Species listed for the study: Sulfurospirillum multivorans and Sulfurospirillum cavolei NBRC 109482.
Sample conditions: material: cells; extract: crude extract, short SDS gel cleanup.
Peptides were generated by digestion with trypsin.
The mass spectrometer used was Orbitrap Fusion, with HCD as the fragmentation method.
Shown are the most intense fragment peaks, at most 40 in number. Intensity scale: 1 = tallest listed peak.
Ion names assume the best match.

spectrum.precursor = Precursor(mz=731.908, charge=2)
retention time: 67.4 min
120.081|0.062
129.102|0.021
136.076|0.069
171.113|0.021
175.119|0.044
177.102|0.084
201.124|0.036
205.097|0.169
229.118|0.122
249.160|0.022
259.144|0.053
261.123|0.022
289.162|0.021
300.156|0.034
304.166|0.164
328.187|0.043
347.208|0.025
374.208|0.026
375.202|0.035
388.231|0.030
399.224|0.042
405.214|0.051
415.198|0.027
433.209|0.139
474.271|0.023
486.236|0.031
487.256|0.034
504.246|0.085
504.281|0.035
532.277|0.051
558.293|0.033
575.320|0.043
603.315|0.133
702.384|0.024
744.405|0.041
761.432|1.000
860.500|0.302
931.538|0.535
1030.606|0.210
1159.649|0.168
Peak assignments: immonium F = 120.081 | immonium Y = 136.076 | internal-VA = 171.113 | y(1) = 175.119 | a(2) = 177.102 | internal-VE-CO = 201.124 | b(2) = 205.097 | internal-VE = 229.118 | internal-PY = 261.123 | y(2) = 289.162 | internal-EVA = 300.156 | b(3) = 304.166 | internal-VEV = 328.187 | internal-PYI = 374.208 | y(3) = 388.231 | internal-VEVA = 399.224 | a(4) = 405.214 | b(4)-H2O = 415.198 | b(4) = 433.209 | a(5) = 504.281 | b(5) = 532.277 | a(6) = 575.320 | b(6) = 603.315 | b(7) = 702.384 | y(6)-NH3 = 744.405 | y(6) = 761.432 | y(7) = 860.500 | y(8) = 931.538 | y(9) = 1030.606 | y(10) = 1159.649
Peptide candidates:
- GFVEVAVPYIVNR	high
Formula: C69H107N17O18 | Calculated mass: 1461.7980 Da | Bond coverage: 9 of 12 | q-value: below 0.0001 | Protein's organism: Sulfurospirillum multivorans